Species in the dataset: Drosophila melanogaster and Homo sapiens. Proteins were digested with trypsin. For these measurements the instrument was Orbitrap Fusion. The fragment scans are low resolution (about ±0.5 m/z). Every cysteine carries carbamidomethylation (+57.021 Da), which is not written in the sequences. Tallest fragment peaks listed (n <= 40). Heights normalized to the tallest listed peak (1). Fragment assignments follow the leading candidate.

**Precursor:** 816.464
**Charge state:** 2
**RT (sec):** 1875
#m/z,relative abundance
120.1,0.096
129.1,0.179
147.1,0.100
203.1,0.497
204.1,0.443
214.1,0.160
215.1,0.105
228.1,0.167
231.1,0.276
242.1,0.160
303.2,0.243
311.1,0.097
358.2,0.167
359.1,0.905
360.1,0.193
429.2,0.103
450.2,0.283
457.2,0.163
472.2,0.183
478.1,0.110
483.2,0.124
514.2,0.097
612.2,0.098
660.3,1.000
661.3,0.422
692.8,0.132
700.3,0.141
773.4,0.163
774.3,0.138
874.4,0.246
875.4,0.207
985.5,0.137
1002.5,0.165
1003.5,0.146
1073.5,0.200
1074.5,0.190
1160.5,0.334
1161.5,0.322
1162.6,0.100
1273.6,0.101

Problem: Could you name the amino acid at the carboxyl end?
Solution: K = lysine.

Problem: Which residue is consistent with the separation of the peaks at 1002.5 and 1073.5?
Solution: The gap is 71.0, which matches alanine (A), residue mass 71.0.

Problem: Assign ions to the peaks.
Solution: 120.1 (Imm-F) | 129.1 (y1-H2O) | 147.1 (y1) | 203.1 (a2) | 231.1 (b2) | 303.2 (y3) | 359.1 (b3) | 360.1 (b3 13C) | 450.2 (y4) | 472.2 (b4) | 612.2 (b6-H2O) | 660.3 (y6) | 661.3 (y6 13C) | 773.4 (y7) | 874.4 (y8) | 985.5 (y9-NH3) | 1002.5 (y9) | 1073.5 (y10) | 1160.5 (y11) | 1273.6 (y12)

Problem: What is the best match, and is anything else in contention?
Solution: {"MVQLSAQTLPLFVGK": "high, 99%"}